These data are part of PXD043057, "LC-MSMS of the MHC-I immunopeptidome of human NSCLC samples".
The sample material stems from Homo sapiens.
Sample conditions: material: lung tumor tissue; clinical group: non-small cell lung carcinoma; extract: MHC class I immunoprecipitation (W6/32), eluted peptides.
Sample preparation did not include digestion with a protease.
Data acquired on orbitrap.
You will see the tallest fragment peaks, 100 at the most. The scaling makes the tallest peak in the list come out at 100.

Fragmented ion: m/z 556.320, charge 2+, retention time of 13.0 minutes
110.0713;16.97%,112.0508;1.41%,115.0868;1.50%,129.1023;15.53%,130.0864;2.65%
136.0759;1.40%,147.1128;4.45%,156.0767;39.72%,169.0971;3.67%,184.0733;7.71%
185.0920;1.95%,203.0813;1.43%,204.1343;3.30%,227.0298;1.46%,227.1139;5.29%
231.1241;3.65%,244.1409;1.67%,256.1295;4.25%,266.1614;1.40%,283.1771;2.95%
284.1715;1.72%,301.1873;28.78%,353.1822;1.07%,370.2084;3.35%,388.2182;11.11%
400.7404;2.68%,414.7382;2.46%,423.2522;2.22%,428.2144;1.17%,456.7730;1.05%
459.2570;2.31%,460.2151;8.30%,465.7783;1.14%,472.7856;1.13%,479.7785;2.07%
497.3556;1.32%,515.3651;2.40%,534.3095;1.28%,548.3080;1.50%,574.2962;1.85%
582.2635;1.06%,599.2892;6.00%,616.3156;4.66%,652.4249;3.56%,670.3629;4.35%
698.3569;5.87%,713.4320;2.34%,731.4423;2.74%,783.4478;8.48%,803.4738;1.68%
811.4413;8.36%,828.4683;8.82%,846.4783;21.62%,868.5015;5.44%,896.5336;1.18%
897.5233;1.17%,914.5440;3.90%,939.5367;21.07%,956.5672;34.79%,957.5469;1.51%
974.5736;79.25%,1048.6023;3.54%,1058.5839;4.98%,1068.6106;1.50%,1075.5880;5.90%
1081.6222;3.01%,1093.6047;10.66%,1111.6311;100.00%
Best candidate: SRTDRVLKH
Est. probability: 99%
Modified residues: none
Elemental formula: C46H82N18O14
Calculated monoisotopic mass: 1110.6258 Da
Matched intensity: 50%
Protein's organism: Homo sapiens
Residues the ladder does not order: S1-R2, T3-D4, V6-L7
Peak annotations:
110.0713  immonium H
156.0767  y1
227.1139  b2-NH3
244.1409  b2
266.1614  y2-H2O
284.1715  y2
414.7382  b7^2
460.2151  b4
497.3556  internal-RVLK
599.2892  b5-NH3
616.3156  b5
652.4249  y5
698.3569  b6-NH3
811.4413  b7-NH3
828.4683  b7
868.5015  y7
939.5367  b8-NH3
956.5672  b8
1111.6311  precursor